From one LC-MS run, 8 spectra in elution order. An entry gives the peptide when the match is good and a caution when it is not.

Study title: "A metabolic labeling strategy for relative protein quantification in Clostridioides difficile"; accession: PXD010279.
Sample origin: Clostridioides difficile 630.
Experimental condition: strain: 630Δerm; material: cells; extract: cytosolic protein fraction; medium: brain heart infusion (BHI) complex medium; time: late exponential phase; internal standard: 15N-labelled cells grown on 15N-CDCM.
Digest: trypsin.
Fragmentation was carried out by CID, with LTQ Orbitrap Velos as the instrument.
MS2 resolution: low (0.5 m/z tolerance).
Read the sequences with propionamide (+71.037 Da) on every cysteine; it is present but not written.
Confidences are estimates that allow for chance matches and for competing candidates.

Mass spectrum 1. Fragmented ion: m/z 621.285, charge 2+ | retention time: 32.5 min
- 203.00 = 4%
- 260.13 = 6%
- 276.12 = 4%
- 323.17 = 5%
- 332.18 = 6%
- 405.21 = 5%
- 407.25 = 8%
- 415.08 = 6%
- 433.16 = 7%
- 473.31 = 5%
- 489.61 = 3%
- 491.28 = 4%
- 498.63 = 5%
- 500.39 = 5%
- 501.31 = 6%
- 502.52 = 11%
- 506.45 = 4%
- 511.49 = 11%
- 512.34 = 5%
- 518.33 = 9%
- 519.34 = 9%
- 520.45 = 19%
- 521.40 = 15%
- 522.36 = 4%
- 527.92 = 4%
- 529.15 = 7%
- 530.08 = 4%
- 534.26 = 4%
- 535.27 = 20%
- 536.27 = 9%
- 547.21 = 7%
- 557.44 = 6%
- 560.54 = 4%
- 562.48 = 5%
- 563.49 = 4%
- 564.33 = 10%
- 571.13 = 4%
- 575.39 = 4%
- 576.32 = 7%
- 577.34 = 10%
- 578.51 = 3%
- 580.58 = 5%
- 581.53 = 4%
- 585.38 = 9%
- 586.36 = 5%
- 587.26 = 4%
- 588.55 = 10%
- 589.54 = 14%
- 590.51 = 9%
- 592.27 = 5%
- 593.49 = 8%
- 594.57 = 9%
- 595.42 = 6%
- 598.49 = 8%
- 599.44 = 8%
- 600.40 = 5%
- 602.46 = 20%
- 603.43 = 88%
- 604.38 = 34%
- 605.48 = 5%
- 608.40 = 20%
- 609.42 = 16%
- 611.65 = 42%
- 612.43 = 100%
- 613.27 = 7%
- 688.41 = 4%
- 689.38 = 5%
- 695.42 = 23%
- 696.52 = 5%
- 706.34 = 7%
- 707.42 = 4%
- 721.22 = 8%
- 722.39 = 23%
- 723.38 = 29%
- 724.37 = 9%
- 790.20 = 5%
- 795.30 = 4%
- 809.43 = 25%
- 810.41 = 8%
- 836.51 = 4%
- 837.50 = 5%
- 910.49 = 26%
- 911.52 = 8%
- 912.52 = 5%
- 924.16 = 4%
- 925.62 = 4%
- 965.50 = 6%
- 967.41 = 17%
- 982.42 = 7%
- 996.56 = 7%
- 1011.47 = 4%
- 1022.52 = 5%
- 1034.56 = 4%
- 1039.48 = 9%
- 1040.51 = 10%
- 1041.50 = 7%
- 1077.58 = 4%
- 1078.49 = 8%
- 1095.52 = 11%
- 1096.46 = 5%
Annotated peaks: 407.25: y(3), 521.40: y(4), 608.40: y(5), 695.42: y(6), 809.43: y(7), 910.49: y(8), 1039.48: y(9), 520.45: y(9)++, 332.18: b(3), 433.16: b(4), 547.21: b(5), 721.22: b(7), 982.42: b(9), 1095.52: b(10), 1022.52: y(9)-NH3, 511.49: y(9)-H2O++, 529.15: b(5)-H2O, 1077.58: b(10)-H2O, 1078.49: b(10)-NH3, 612.43: p-H2O++, 522.36: y(4) iso1, 696.52: y(6) iso1, 810.41: y(7) iso1, 911.52: y(8) iso1, 1096.46: b(10) iso1
Possible sequences: {"SN(+0.98)ETNSSNFIK": "95%"}
Formula: C51H80N14O22
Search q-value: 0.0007

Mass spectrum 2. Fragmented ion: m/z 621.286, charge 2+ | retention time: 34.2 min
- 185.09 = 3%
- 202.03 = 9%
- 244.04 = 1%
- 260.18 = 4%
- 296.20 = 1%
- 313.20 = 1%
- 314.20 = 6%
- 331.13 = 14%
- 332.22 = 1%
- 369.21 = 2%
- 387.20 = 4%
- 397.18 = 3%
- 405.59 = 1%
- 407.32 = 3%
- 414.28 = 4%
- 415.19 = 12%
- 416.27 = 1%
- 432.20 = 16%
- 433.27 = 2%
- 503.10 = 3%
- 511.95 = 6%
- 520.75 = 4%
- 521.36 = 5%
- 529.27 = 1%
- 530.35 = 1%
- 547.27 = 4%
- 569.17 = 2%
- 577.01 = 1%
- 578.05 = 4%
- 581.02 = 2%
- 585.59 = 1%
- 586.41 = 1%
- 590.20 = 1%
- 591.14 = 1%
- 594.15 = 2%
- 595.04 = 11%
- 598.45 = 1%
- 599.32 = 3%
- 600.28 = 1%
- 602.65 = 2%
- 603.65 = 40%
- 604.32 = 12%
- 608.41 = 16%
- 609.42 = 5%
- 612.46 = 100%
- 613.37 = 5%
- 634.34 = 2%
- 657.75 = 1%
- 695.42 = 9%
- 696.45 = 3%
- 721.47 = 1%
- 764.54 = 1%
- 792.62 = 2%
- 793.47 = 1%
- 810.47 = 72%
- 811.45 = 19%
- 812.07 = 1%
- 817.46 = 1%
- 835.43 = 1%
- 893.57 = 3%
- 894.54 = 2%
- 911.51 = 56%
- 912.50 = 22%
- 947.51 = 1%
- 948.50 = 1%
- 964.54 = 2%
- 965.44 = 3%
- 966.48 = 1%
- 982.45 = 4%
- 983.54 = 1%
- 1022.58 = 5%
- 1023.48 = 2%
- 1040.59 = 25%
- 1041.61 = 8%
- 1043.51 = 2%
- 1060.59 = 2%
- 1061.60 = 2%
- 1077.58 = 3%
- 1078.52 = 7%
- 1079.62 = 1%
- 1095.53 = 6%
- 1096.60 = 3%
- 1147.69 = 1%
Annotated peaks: 260.18: y(2), 407.32: y(3), 521.36: y(4), 608.41: y(5), 695.42: y(6), 810.47: y(7), 911.51: y(8), 1040.59: y(9), 520.75: y(9)++, 578.05: y(10)++, 202.03: b(2), 331.13: b(3), 432.20: b(4), 547.27: b(5), 982.45: b(9), 1095.53: b(10), 893.57: y(8)-H2O, 1022.58: y(9)-H2O, 185.09: b(2)-NH3, 314.20: b(3)-NH3, 414.28: b(4)-H2O, 415.19: b(4)-NH3, 965.44: b(9)-NH3, 1077.58: b(10)-H2O, 1078.52: b(10)-NH3, 612.46: p-H2O++, 416.27: b(4)-NH3 iso1, 433.27: b(4) iso1, 609.42: y(5) iso1, 696.45: y(6) iso1, 811.45: y(7) iso1, 912.50: y(8) iso1, 966.48: b(9)-NH3 iso1, 983.54: b(9) iso1, 1041.61: y(9) iso1, 1079.62: b(10)-NH3 iso1, 1096.60: b(10) iso1
Possible sequences: {"SNETN(+0.98)SSNFIK": "99%"}
Formula: C51H80N14O22
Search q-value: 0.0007

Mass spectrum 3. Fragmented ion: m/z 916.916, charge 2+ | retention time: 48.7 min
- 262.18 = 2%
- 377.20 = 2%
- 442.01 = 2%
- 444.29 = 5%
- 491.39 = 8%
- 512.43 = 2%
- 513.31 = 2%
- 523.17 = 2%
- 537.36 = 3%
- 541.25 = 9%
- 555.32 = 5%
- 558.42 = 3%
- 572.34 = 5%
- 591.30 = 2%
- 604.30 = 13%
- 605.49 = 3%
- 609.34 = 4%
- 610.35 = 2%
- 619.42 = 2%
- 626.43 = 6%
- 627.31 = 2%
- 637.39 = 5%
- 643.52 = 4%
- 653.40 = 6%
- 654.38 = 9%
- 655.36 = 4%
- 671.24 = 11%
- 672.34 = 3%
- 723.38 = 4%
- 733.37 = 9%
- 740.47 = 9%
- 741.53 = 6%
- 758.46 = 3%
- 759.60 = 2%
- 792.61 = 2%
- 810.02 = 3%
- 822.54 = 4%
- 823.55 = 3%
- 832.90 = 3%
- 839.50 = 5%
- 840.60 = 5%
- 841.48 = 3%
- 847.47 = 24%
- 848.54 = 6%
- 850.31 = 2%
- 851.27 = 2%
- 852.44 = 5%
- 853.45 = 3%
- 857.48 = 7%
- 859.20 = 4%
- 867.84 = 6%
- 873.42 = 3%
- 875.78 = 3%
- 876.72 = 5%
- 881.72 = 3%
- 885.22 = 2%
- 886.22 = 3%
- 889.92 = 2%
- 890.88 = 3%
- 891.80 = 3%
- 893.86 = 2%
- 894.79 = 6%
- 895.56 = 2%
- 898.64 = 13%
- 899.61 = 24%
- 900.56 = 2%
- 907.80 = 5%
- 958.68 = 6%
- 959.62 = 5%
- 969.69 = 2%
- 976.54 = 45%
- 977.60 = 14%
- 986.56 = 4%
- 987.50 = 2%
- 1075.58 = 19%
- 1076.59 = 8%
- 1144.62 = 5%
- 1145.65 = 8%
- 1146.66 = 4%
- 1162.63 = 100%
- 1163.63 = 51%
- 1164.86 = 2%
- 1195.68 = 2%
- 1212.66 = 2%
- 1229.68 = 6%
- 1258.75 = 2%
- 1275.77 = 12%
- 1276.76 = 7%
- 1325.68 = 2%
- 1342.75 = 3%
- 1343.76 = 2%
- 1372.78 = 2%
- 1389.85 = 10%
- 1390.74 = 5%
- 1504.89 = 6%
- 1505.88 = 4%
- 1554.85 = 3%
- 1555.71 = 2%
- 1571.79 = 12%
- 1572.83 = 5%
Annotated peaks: 262.18: y(2), 377.20: y(3), 491.39: y(4), 604.30: y(5), 733.37: y(6), 847.47: y(7), 976.54: y(8), 1075.58: y(9), 1162.63: y(10), 1275.77: y(11), 1389.85: y(12), 1504.89: y(13), 444.29: b(4), 558.42: b(5), 671.24: b(6), 758.46: b(7), 857.48: b(8), 986.56: b(9), 1229.68: b(11), 1342.75: b(12), 1571.79: b(14), 1144.62: y(10)-H2O, 1145.65: y(10)-NH3, 1258.75: y(11)-NH3, 1372.78: y(12)-NH3, 541.25: b(5)-NH3, 653.40: b(6)-H2O, 654.38: b(6)-NH3, 740.47: b(7)-H2O, 839.50: b(8)-H2O, 1212.66: b(11)-NH3, 1325.68: b(12)-NH3, 643.52: a(6), 605.49: y(5) iso1, 655.36: b(6)-NH3 iso1, 672.34: b(6) iso1, 848.54: y(7) iso1, 977.60: y(8) iso1, 987.50: b(9) iso1, 1076.59: y(9) iso1, 1146.66: y(10)-NH3 iso1, 1163.63: y(10) iso1, 1276.76: y(11) iso1, 1343.76: b(12) iso1, 1390.74: y(12) iso1, 1505.88: y(13) iso1, 1572.83: b(14) iso1
Possible sequences: {"VN(+0.98)NDNISVENELNDSR": "65%", "VNN(+0.98)DNISVENELNDSR": "30%"}
The doubt is over which residue is modified.

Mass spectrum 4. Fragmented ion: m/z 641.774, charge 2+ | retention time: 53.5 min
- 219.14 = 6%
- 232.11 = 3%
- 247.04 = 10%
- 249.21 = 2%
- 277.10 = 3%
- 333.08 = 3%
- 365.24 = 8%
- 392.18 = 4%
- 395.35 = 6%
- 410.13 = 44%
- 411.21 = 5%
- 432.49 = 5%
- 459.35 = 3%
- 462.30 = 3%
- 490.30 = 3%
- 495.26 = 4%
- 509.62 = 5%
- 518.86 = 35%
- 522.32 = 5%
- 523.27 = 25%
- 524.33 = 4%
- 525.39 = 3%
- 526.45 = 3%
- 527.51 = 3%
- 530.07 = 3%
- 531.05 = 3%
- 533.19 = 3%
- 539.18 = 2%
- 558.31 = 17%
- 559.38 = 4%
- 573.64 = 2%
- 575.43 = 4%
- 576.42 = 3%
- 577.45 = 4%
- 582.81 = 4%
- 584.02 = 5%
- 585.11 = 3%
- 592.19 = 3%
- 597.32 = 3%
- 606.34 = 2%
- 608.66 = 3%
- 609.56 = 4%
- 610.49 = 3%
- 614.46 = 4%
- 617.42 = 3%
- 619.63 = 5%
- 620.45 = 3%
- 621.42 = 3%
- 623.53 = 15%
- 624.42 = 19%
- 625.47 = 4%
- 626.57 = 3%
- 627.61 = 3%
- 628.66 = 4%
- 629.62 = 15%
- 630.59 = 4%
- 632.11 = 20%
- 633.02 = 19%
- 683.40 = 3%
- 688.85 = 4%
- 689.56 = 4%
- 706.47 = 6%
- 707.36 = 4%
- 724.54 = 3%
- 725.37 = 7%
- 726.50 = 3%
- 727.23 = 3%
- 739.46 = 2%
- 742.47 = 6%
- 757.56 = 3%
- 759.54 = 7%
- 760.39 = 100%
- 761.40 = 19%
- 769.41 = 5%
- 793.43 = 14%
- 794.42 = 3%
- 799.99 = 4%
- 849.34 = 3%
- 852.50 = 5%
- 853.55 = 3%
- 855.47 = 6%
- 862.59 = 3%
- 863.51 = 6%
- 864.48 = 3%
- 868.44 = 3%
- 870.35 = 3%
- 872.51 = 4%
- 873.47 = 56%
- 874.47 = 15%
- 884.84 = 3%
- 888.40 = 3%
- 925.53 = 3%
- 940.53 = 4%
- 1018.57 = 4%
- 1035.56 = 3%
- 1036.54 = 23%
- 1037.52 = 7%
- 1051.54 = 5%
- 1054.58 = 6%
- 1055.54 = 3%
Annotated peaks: 232.11: y(2), 395.35: y(3), 558.31: y(4), 760.39: y(6), 873.47: y(7), 1036.54: y(8), 518.86: y(8)++, 247.04: b(2), 410.13: b(3), 523.27: b(4), 725.37: b(6), 888.40: b(7), 1051.54: b(8), 855.47: y(7)-H2O, 392.18: b(3)-H2O, 870.35: b(7)-H2O, 219.14: a(2), 495.26: a(4), 411.21: b(3) iso1, 524.33: b(4) iso1, 559.38: y(4) iso1, 726.50: b(6) iso1, 761.40: y(6) iso1, 874.47: y(7) iso1, 1037.52: y(8) iso1
Possible sequences: {"DMYLN(+0.98)SYYGR": "98%"}
Formula: C57H79N13O19S
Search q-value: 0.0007

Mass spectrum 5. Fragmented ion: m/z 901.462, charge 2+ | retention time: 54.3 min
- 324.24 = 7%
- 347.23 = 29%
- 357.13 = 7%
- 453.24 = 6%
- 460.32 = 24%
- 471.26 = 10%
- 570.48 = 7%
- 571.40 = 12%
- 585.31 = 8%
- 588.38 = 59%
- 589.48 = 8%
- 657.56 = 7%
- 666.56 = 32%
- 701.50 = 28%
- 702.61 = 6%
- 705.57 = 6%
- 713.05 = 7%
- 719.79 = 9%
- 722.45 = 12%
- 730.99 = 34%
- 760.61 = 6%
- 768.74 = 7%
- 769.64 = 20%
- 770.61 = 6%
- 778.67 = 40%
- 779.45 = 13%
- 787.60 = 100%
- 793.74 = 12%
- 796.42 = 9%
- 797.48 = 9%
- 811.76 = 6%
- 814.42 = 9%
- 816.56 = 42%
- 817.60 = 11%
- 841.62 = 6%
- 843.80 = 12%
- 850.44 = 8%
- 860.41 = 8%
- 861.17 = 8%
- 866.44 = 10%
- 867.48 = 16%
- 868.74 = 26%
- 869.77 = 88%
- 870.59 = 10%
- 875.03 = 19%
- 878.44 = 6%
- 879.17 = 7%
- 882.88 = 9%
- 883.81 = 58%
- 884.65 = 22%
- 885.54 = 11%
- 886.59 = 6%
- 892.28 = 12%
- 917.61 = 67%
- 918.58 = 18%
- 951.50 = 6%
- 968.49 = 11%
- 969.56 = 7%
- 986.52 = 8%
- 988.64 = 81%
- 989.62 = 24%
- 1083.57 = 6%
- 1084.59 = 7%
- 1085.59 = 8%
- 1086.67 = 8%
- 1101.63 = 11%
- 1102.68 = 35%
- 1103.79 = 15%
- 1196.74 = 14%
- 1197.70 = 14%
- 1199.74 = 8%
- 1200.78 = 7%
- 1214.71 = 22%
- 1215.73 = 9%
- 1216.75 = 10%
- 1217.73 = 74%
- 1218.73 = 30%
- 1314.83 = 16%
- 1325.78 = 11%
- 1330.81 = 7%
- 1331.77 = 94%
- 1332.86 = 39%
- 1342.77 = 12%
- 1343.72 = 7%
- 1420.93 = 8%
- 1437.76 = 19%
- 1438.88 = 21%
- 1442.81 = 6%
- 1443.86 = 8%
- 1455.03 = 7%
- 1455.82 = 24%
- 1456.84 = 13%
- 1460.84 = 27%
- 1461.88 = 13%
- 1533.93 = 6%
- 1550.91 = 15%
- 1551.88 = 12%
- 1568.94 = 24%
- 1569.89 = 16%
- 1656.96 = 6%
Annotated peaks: 347.23: y(3), 460.32: y(4), 588.38: y(5), 701.50: y(6), 816.56: y(7), 917.61: y(8), 988.64: y(9), 1102.68: y(10), 1217.73: y(11), 1331.77: y(12), 666.56: y(12)++, 1460.84: y(13), 730.99: y(13)++, 787.60: y(14)++, 471.26: b(4), 585.31: b(5), 814.42: b(7), 986.52: b(9), 1101.63: b(10), 1214.71: b(11), 1342.77: b(12), 1455.82: b(13), 1568.94: b(14), 570.48: y(5)-H2O, 571.40: y(5)-NH3, 1085.59: y(10)-NH3, 1199.74: y(11)-H2O, 657.56: y(12)-H2O++, 1442.81: y(13)-H2O, 1443.86: y(13)-NH3, 778.67: y(14)-H2O++, 324.24: b(3)-H2O, 453.24: b(4)-H2O, 796.42: b(7)-H2O, 867.48: b(8)-H2O, 968.49: b(9)-H2O, 1083.57: b(10)-H2O, 1437.76: b(13)-H2O, 1550.91: b(14)-H2O, 589.48: y(5) iso1, 702.61: y(6) iso1, 817.60: y(7) iso1, 918.58: y(8) iso1, 989.62: y(9) iso1, 1103.79: y(10) iso1, 1200.78: y(11)-H2O iso1, 1215.73: b(11) iso1, 1218.73: y(11) iso1, 1332.86: y(12) iso1, 1343.72: b(12) iso1, 1456.84: b(13) iso1, 1461.88: y(13) iso1, 1551.88: b(14)-H2O iso1, 1569.89: b(14) iso1
Possible sequences: {"EVLENN(+0.98)NATDIQIISK": "50%", "EVLENNN(+0.98)ATDIQIISK": "45%"}
The doubt is over which residue is modified.

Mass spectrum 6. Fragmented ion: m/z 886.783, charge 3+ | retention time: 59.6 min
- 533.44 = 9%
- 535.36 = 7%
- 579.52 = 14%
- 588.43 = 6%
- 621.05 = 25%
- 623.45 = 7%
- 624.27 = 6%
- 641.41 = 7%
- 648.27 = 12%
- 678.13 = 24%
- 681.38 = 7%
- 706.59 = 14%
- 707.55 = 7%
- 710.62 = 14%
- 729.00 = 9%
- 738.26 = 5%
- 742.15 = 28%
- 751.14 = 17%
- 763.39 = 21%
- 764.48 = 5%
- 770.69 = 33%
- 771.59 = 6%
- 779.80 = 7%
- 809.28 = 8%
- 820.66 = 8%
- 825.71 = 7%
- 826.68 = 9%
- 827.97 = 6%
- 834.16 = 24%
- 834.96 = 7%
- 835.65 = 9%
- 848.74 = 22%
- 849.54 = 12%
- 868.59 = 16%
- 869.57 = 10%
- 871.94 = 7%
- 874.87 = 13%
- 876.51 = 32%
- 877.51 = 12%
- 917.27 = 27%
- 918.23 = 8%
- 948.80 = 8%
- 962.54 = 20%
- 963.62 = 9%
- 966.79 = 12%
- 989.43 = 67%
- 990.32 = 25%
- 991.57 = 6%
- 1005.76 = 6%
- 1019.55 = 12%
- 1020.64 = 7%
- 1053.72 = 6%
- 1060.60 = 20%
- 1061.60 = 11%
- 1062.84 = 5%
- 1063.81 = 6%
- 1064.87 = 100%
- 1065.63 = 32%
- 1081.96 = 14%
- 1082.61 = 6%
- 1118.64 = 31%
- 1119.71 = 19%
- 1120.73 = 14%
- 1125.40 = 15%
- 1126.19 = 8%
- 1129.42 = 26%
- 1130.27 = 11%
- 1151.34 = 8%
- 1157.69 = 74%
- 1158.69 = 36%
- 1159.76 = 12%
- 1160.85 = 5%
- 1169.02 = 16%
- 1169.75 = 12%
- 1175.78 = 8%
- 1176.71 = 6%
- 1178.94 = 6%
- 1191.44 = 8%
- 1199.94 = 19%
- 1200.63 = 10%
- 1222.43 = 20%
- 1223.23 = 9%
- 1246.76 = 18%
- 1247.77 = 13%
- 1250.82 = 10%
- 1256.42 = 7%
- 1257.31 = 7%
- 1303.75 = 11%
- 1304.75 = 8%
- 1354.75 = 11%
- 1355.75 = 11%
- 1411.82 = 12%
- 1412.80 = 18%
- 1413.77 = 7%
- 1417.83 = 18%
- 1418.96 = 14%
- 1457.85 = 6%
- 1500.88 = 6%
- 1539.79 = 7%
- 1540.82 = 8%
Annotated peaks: 533.44: y(5), 648.27: y(6), 763.39: y(7), 876.51: y(8), 1060.60: y(10), 1157.69: y(11), 1355.75: y(13), 1412.80: y(14), 1540.82: y(16), 770.69: y(16)++, 820.66: y(17)++, 1053.72: y(22)++, 1250.82: y(26)++, 681.38: b(7), 962.54: b(10), 1019.55: b(11), 1118.64: b(12), 1175.78: b(13), 588.43: b(13)++, 1246.76: b(14), 1303.75: b(15), 835.65: b(19)++, 948.80: b(21)++, 1063.81: b(23)++, 535.36: b(6)-H2O, 991.57: a(11), 579.52: y(11)++ or b(13)-H2O++, 989.43: y(9) or y(21)++, 764.48: y(7) iso1, 877.51: y(8) iso1, 963.62: b(10) iso1, 1020.64: b(11) iso1, 1061.60: y(10) iso1, 1119.71: b(12) iso1, 1158.69: y(11) iso1, 1176.71: b(13) iso1, 1247.77: b(14) iso1, 1304.75: b(15) iso1, 1413.77: y(14) iso1
Possible sequences: {"SAYSSGKPAIGVGAGN(-17.03)TPAIIDDSADIK": "70%"}

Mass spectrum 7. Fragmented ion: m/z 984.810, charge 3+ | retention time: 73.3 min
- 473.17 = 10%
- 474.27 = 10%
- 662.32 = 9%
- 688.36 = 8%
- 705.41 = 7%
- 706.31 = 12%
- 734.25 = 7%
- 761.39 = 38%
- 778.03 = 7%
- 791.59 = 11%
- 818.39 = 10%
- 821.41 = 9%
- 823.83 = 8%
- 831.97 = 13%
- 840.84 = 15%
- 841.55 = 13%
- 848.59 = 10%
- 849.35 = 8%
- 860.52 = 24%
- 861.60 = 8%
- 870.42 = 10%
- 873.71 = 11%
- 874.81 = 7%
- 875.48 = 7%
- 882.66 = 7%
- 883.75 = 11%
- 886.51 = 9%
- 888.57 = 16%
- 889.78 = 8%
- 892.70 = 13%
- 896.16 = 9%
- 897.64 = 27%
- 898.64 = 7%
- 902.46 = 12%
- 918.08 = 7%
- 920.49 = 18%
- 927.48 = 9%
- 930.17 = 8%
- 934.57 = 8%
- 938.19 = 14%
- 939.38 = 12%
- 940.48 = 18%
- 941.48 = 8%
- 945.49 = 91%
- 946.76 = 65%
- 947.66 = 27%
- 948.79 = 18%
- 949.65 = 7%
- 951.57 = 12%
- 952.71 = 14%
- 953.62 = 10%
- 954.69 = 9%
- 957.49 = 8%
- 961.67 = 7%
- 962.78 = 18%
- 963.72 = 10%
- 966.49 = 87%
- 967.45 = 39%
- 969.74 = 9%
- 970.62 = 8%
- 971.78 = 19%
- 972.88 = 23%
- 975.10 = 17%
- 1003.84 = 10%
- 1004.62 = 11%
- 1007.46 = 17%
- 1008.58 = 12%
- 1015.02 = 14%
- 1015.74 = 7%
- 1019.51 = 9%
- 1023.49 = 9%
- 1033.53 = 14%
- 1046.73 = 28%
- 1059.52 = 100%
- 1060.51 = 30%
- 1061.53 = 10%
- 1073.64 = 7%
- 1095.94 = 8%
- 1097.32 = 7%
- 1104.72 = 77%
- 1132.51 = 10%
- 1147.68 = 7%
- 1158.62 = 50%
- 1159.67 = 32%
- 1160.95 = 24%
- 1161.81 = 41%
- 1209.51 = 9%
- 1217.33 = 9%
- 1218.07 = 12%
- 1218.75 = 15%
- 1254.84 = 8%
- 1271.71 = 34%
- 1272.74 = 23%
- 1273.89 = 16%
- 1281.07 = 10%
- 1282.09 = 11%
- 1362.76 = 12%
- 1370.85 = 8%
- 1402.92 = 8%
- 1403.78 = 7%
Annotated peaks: 945.49: y(8), 1059.52: y(9), 1158.62: y(10), 1271.71: y(11), 1370.85: y(12), 1046.73: y(19)++, 1362.76: y(25)++, 662.32: b(6), 761.39: b(7), 860.52: b(8), 1007.46: b(9), 791.59: b(15)++, 840.84: b(16)++, 897.64: b(17)++, 946.76: b(18)++, 927.48: y(8)-H2O, 888.57: b(17)-H2O++, 861.60: b(8) iso1, 1008.58: b(9) iso1, 1060.51: y(9) iso1, 1159.67: y(10) iso1, 1272.74: y(11) iso1
Possible sequences: {"VKDGDFVVFN(+0.98)GDTGEVIVNPDEETINK isolated at M+1": "90%"}
Formula: C129H199N31O48

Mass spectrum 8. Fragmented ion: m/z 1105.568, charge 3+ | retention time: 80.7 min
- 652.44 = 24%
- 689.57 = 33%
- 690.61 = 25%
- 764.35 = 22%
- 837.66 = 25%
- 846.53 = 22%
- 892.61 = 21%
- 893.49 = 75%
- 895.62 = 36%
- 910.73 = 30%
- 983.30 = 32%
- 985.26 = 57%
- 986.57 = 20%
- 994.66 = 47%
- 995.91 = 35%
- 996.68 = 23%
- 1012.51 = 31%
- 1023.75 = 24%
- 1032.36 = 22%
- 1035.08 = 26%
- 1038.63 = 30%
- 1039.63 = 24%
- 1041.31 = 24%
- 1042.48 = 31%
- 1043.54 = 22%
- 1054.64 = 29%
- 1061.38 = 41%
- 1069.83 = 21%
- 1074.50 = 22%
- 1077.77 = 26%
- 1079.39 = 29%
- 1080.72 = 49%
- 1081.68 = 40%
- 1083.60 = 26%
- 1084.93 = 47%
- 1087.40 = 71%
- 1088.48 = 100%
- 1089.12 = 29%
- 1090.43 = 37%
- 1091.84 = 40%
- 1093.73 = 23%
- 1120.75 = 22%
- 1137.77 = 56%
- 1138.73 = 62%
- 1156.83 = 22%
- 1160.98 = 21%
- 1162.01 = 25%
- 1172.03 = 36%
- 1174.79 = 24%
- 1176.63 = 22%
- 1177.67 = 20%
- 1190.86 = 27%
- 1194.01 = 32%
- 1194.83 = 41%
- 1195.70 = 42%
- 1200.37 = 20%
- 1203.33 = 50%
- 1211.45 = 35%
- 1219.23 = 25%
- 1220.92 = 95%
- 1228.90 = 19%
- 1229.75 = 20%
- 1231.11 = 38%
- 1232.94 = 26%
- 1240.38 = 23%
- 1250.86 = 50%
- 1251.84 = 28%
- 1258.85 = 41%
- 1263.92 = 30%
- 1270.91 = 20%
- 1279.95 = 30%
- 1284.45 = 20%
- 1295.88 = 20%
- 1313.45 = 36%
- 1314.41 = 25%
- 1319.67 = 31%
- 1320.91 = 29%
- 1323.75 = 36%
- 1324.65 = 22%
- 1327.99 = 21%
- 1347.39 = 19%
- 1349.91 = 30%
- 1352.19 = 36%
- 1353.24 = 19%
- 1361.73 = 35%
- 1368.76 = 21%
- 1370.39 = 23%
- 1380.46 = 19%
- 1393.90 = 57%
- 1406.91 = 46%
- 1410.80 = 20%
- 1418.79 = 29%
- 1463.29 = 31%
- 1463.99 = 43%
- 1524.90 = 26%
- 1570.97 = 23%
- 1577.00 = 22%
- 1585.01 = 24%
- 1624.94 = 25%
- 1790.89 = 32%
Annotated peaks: 689.57: y(6), 893.49: y(8), 994.66: y(9), 1194.83: y(11), 1323.75: y(12), 1410.80: y(13), 1524.90: y(14), 1174.79: y(22)++, 1203.33: y(23)++, 910.73: b(9), 1038.63: b(11), 1137.77: b(12), 1250.86: b(13), 1349.91: b(14), 846.53: b(17)++, 1061.38: b(21)++, 1240.38: b(25)++, 1406.91: b(28)++, 1463.29: b(29)++, 1176.63: y(11)-H2O, 892.61: b(9)-H2O, 1120.75: b(12)-NH3, 837.66: b(17)-H2O++, 1585.01: b(31)++ or y(31)-H2O++, 1039.63: b(11) iso1, 1177.67: y(11)-H2O iso1, 1251.84: b(13) iso1, 1324.65: y(12) iso1
Possible sequences: {"QIAINAGLEGAVIVQN(+0.98)VVNSEAETGFDALNEK": "30%", "QIAINAGLEGAVIVQNVVNSEAETGFDALNEK isolated at M+1": "30%", "Q(+0.98)IAINAGLEGAVIVQNVVNSEAETGFDALNEK": "5%", "QIAIN(+0.98)AGLEGAVIVQNVVNSEAETGFDALNEK": "5%"}